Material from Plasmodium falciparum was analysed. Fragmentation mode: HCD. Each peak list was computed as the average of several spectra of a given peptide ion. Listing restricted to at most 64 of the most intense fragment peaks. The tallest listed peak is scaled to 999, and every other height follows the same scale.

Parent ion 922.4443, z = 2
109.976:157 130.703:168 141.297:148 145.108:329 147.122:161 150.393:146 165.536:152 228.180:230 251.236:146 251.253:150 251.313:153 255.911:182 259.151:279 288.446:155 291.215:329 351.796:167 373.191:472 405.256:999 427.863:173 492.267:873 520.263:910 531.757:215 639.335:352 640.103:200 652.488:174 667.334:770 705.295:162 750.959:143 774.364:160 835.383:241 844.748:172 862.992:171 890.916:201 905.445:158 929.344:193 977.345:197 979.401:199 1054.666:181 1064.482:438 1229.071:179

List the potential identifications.
[iTRAQ4plex]-NNFFINDNNSDNK[iTRAQ4plex], 95%

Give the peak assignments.
145.108 (tag ion) | 259.151 (b1) | 291.215 (y1) | 373.191 (b2) | 405.256 (y2) | 492.267 (a3) | 520.263 (b3) | 639.335 (a4) | 667.334 (b4) | 835.383 (y6) | 1064.482 (y8)